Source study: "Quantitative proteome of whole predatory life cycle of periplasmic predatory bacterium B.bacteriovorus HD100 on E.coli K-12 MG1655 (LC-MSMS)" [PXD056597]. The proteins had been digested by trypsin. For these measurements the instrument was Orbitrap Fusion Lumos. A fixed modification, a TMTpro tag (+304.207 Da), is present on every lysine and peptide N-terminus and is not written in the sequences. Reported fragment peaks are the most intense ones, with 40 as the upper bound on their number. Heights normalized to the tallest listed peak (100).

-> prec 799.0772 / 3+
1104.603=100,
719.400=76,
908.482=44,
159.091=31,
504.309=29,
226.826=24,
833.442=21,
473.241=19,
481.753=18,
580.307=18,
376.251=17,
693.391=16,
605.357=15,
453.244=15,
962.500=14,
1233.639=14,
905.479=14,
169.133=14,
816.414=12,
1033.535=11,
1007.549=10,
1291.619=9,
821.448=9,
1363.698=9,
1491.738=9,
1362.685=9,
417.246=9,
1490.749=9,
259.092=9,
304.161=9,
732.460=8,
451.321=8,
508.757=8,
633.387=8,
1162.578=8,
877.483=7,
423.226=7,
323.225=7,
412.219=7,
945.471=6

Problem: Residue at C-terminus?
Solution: R (arginine).

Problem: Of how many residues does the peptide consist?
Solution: It has 18 residues.

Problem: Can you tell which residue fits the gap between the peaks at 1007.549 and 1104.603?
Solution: A gap of 97.054 fits proline (P), residue mass 97.053.

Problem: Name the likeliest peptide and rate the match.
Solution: AQTNWGAEEPVSQLYIER
Match confidence: near certain, 99%

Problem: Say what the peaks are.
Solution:
304.16,y2 +ER
417.25,y3 +I
580.31,y4 +Y
693.39,y5 +L
821.45,y6 +Q
908.48,y7 +S
1007.55,y8 +V
1104.60,y9 +P
1233.64,y10 +E
1362.69,y11 +E
1490.75,y13 +GA
376.25,b1 +A
504.31,b2 +Q
605.36,b3 +T
719.40,b4 +N
905.48,b5 +W
962.50,b6 +G
1033.54,b7 +A
1162.58,b8 +E
1291.62,b9 +E
945.47,b6-17
877.48,a5
259.09,internal EE
412.22,internal PVSQ
159.09,immonium W
1363.70,y11 isotope

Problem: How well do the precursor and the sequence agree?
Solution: m/z (calc) = 799.0786; error = -1.8 ppm.

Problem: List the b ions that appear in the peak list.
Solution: b1, b2, b3, b4, b5, b6, b7, b8 and b9.

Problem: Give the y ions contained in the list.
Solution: y2, y3, y4, y5, y6, y7, y8, y9, y10, y11 and y13.